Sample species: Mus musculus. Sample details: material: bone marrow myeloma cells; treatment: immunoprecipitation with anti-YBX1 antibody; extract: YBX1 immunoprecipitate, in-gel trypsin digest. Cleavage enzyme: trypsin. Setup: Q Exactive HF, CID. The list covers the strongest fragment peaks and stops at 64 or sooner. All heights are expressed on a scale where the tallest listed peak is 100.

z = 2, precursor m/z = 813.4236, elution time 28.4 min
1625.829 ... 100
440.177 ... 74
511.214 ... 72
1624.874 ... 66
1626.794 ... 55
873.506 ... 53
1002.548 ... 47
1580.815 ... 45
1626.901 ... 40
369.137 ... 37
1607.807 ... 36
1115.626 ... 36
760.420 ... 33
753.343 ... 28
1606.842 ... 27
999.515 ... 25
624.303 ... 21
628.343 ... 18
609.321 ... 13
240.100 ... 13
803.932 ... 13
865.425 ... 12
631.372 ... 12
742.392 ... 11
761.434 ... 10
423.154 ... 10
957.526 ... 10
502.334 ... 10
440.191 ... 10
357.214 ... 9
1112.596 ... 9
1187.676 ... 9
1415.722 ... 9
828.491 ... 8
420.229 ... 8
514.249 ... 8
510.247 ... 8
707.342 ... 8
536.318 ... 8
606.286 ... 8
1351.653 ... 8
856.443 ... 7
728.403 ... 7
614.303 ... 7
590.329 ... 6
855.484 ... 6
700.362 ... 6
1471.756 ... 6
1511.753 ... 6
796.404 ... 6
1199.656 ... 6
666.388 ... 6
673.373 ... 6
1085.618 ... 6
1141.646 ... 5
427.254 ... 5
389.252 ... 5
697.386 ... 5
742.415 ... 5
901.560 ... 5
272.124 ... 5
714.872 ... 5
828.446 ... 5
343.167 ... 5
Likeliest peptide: LEAAELGEISDIHTK
ID confidence: toss-up
Fragment assignments:
1625.829 ... 100 = precursor
440.177 ... 74 = ?
511.214 ... 72 = ?
1624.874 ... 66 = ?
1626.794 ... 55 = ?
873.506 ... 53 = ?
1002.548 ... 47 = ?
1580.815 ... 45 = ?
1626.901 ... 40 = ?
369.137 ... 37 = ?
1607.807 ... 36 = ?
1115.626 ... 36 = ?
760.420 ... 33 = ?
753.343 ... 28 = ?
1606.842 ... 27 = ?
999.515 ... 25 = y(9)
624.303 ... 21 = ?
628.343 ... 18 = ?
609.321 ... 13 = b(6)-H2O
240.100 ... 13 = ?
803.932 ... 13 = ?
865.425 ... 12 = ?
631.372 ... 12 = ?
742.392 ... 11 = ?
761.434 ... 10 = ?
423.154 ... 10 = ?
957.526 ... 10 = ?
502.334 ... 10 = ?
440.191 ... 10 = ?
357.214 ... 9 = ?
1112.596 ... 9 = y(10)
1187.676 ... 9 = ?
1415.722 ... 9 = ?
828.491 ... 8 = ?
420.229 ... 8 = ?
514.249 ... 8 = b(5)
510.247 ... 8 = ?
707.342 ... 8 = ?
536.318 ... 8 = ?
606.286 ... 8 = ?
1351.653 ... 8 = ?
856.443 ... 7 = ?
728.403 ... 7 = ?
614.303 ... 7 = ?
590.329 ... 6 = ?
855.484 ... 6 = ?
700.362 ... 6 = y(6)
1471.756 ... 6 = ?
1511.753 ... 6 = ?
796.404 ... 6 = ?
1199.656 ... 6 = ?
666.388 ... 6 = ?
673.373 ... 6 = ?
1085.618 ... 6 = ?
1141.646 ... 5 = ?
427.254 ... 5 = ?
389.252 ... 5 = ?
697.386 ... 5 = ?
742.415 ... 5 = ?
901.560 ... 5 = ?
272.124 ... 5 = ?
714.872 ... 5 = ?
828.446 ... 5 = ?
343.167 ... 5 = ?